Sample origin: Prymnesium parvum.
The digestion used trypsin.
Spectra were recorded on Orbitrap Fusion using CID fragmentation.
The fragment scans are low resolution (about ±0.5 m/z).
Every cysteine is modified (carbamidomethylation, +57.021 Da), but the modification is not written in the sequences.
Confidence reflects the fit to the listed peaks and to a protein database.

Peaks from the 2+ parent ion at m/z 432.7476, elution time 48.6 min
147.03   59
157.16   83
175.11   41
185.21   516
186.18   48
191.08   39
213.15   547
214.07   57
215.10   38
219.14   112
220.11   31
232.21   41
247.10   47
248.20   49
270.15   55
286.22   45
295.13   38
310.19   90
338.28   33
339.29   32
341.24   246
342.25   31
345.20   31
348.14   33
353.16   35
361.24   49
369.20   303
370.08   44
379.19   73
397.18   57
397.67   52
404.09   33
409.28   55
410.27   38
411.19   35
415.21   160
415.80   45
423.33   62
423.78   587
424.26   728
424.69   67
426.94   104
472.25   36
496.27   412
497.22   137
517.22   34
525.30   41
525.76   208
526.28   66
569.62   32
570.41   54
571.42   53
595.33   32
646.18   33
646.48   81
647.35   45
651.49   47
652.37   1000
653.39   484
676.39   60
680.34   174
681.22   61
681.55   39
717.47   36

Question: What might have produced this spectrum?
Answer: VLGVSAYR (prob. 0.99)

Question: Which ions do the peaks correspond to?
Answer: 157.16 (y1-H2O) | 175.11 (y1) | 185.21 (a2) | 213.15 (b2) | 270.15 (b3) | 338.28 (y2) | 341.24 (a4) | 369.20 (b4) | 370.08 (b4 isotope) | 409.28 (y3) | 423.78 (prec-H2O++) | 496.27 (y4) | 497.22 (y4 isotope) | 595.33 (y5) | 652.37 (y6) | 653.39 (y6 isotope)